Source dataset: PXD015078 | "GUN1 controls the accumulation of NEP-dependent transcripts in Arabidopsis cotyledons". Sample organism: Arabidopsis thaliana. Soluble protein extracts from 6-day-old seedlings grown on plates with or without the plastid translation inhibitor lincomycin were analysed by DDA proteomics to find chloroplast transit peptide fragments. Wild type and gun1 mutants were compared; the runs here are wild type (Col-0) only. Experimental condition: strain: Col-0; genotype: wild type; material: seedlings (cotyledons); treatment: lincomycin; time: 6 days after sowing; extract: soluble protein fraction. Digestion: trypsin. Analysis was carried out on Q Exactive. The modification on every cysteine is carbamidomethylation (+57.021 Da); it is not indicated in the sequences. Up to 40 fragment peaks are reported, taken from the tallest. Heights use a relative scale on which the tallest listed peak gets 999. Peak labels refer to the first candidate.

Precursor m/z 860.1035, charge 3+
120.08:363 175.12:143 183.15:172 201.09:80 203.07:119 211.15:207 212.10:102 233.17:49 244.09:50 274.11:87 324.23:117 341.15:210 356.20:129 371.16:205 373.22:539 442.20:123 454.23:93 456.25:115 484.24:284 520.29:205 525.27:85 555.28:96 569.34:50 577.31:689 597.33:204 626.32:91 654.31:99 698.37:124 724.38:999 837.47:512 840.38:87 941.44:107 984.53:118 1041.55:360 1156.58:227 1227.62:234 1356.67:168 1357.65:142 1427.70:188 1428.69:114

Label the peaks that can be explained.
175.12 is y1 +R, 373.22 is y3 +PT, 520.29 is y4 +F, 577.31 is y5 +G, 724.38 is y6 +F, 837.47 is y7 +I, 984.53 is y8 +F, 1041.55 is y9 +G, 1156.58 is y10 +D, 1227.62 is y11 +A, 1356.67 is y12 +E, 1427.70 is y13 +A, 203.07 is b2 +SD, 274.11 is b3 +A, 371.16 is b4 +P, 484.24 is b5 +I, 597.33 is b6 +I, 698.37 is b7 +T, 356.20 is y3-NH3, 456.25 is a5, 569.34 is a6, 183.15 is internal PI-CO, 201.09 is internal AE, 211.15 is internal PI, 212.10 is internal PN, 244.09 is internal NE, 324.23 is internal PII, 341.15 is internal PNE, 442.20 is internal TPNE, 454.23 is internal PNEL, 525.27 is internal PNELA, 654.31 is internal PNELAE, 120.08 is immonium F

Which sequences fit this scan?
SDAPIITPNELAEADGFIFGFPTR (very high)